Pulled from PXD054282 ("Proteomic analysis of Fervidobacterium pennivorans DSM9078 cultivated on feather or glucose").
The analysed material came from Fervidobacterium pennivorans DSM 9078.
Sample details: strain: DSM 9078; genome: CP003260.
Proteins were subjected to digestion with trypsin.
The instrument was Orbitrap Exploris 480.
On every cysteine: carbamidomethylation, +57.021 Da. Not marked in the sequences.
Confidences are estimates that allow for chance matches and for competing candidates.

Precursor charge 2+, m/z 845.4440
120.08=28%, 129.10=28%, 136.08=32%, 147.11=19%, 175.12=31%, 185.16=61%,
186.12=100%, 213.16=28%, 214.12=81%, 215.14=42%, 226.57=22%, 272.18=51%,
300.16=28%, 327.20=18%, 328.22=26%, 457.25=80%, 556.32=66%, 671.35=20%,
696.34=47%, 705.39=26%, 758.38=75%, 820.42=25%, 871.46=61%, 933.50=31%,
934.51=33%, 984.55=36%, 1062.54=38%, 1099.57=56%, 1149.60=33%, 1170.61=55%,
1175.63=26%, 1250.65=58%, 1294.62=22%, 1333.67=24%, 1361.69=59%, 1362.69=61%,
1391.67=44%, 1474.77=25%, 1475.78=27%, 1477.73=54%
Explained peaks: [(136.08, "Y immonium"), (175.12, "y1"), (185.16, "a2"), (213.16, "b2"), (300.16, "internal ADL"), (457.25, "y4"), (556.32, "y5"), (671.35, "y6"), (758.38, "y7"), (871.46, "y8"), (984.55, "y9"), (1099.57, "y10"), (1170.61, "y11"), (1333.67, "y12"), (1477.73, "y14")]
Possible sequences: {"LVGSYADLLSDVPANR": "99%"}
Monoisotopic mass: 1688.8733 Da; Precursor error: +0.1 ppm; Intensity explained: 42%; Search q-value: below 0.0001; Source protein: Leucyl aminopeptidase (Aminopeptidase T) (Ferpe_0941, H9UC08); Residues: 99-114; Organism: Fervidobacterium pennivorans; Neutral mass: 1688.873 Da; Cleavage: one end was not made by the enzyme; Order taken from the database: L1-V2, G3-S4, P13-N15